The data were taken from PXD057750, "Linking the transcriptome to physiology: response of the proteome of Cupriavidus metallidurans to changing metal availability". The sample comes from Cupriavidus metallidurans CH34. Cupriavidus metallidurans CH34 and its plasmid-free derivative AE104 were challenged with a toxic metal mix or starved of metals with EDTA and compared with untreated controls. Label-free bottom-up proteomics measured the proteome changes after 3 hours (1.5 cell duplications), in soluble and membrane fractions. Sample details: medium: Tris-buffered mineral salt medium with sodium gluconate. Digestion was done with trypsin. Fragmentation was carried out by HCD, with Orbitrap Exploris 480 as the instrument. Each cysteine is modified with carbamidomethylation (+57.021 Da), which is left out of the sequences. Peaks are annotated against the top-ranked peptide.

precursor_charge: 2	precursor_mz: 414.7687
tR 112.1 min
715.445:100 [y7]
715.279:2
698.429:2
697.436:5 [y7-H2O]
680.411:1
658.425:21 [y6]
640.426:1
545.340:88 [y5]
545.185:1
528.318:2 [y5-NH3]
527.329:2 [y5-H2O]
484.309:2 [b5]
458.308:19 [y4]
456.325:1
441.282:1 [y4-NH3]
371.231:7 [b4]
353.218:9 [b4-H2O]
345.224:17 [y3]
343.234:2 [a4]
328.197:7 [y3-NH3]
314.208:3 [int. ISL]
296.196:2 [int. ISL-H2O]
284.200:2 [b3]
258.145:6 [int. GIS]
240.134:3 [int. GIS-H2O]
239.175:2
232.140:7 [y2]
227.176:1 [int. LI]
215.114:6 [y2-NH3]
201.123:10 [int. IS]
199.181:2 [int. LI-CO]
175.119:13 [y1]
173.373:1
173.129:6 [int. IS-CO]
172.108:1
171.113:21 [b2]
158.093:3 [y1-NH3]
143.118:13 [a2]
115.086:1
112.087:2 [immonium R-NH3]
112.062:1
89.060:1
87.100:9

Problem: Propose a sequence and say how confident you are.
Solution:
1) IGISLIGR | 0.99

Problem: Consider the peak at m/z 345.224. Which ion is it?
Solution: The m/z 345.224 peak is y3, meaning the last 3 residues (IGR), charge 1+.